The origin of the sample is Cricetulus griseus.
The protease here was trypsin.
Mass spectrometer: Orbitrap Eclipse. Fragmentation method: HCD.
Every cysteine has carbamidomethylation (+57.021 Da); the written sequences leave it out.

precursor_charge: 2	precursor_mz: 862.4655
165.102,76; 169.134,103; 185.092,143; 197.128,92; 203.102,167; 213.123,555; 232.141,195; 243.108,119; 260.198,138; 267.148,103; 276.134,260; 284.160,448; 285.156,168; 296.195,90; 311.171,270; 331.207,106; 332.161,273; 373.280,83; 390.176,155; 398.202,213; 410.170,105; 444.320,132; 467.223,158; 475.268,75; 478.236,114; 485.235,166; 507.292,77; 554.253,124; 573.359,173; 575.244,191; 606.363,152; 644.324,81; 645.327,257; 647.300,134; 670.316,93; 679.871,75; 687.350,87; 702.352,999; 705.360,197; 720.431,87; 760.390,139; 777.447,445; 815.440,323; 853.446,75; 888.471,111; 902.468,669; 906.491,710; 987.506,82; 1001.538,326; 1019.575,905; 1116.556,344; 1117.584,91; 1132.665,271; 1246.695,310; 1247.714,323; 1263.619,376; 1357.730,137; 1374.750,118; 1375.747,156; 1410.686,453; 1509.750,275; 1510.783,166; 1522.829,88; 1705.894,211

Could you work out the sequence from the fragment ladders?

Precursor m/z = 862.4655, charge = 2+, neutral mass = 1722.916 Da.

y ladder as read from the C-terminus, with water plus a proton (19.018) as the base:
y2 260.198: +241.180 = perhaps K + L/I (order unknown)
y3 373.280: +113.082 = L/I
y4 444.320: +71.040 = A
y5 573.359: +129.039 = E
y6 720.431: +147.072 = F
y7 777.447: +57.016 = G
y8 906.491: +129.044 = E
y9 1019.575: +113.084 = L/I
y10 1132.665: +113.090 = L/I
y11 1246.695: +114.030 = N
y12 1374.750: +128.055 = Q
Last y ion to MH+: 349.17 = a stretch of undetermined residues

b ions read from the N-terminal end; the starting point is a proton (1.007):
b2 203.102: +202.095 = perhaps A + M, or T + T (order unknown)
b4 478.236: +275.134 = perhaps F + Q, or K + M(+15.99) (order unknown)
b6 705.360: +227.124 = perhaps A + R, or L/I + N, or Q + V (order unknown)

Between the cleavages of b 203.102 and y 1374.750, by the precursor mass: 147.08 = F

These steps get as far as {202.095}FQNLLEGFEAL{241.180}, leaving the gaps open. L stands for leucine or isoleucine, which have the same mass.

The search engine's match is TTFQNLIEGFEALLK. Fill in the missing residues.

TT accounts for the 202.095 gap (calc. 202.095).
LK accounts for the 241.180 gap (calc. 241.179).
The whole peptide comes to 1722.919 Da, against 1722.916 measured.

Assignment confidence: 0.99
Peak labels: b2-H2O+ = 185.09; b2+ = 203.10; y2+ = 260.20; b3-H2O+ = 332.16; y3+ = 373.28; int. FQN = 390.18; y4+ = 444.32; b4+ = 478.24; y5+ = 573.36; b5-NH3+ = 575.24; b6-H2O+ = 687.35; b6+ = 705.36; y6+ = 720.43; y7+ = 777.45; prec-H2O++ = 853.45; y8-H2O+ = 888.47; y8+ = 906.49; y9+ = 1019.58; y10+ = 1132.67; y11+ = 1246.70; y12-NH3+ = 1357.73; y12+ = 1374.75; y12+ isotope = 1375.75